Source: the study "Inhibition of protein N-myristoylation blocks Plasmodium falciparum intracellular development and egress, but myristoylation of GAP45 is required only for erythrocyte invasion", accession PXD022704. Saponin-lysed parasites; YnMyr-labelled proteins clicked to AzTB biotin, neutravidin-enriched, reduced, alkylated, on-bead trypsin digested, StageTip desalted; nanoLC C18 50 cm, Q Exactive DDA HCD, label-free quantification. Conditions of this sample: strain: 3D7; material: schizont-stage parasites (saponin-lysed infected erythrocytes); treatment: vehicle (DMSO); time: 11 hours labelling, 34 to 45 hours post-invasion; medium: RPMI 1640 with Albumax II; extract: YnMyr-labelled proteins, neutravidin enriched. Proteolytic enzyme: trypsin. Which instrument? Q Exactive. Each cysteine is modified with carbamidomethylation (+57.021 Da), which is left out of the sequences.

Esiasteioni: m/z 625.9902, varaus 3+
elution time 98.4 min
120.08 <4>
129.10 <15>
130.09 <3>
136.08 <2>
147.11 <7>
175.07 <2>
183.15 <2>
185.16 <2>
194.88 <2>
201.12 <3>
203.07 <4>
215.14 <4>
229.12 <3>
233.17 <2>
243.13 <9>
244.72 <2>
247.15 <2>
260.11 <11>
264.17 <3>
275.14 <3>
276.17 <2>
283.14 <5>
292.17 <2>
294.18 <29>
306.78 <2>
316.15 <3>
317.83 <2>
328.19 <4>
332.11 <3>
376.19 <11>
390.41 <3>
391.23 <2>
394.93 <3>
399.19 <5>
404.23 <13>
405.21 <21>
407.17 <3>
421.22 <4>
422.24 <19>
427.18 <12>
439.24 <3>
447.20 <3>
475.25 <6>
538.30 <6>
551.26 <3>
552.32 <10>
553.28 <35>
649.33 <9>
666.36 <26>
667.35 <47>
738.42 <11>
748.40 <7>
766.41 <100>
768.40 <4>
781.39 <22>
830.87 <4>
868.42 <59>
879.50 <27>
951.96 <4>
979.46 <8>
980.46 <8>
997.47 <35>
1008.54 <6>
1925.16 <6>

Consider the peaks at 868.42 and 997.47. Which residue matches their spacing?
The interval measures 129.05 and matches glutamate (E), residue mass 129.04.

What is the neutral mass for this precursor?
First m/z − 1.00728, then × 3: 1874.949 Da.

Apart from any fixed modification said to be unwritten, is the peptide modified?
None to report.

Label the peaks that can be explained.
120.08 [F immonium] | 129.10 [y1-H2O] | 130.09 [y1-NH3] | 136.08 [Y immonium] | 147.11 [y1] | 175.07 [int SD-CO] | 201.12 [int LD-CO] | 203.07 [int SD] | 215.14 [int LE-CO] | 229.12 [int LD] | 243.13 [int LE] | 260.11 [int MQ] | 264.17 [a2] | 275.14 [b2-NH3] | 276.17 [y2-H2O] | 292.17 [b2] | 294.18 [y2] | 316.15 [int SDL] | 328.19 [int LDV] | 332.11 [int ESD] | 376.19 [int FLD] | 404.23 [y3-H2O] | 405.21 [y3-NH3] | 407.17 [int MQF] | 421.22 [b3-H2O] | 422.24 [y3] | 439.24 [b3] | 475.25 [int FLDV] | 552.32 [b4] | 553.28 [y4] | 649.33 [b5-H2O] | 666.36 [y5] | 667.35 [b5] | 738.42 [a6] | 748.40 [b6-H2O] | 766.41 [b6] | 781.39 [y6] | 868.42 [y7] | 879.50 [b7] | 979.46 [y8-H2O] | 980.46 [y8-H2O 13C] | 997.47 [y8] | 1008.54 [b8]

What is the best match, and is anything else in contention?
#1 KYFLDVLESDLMQFK	99%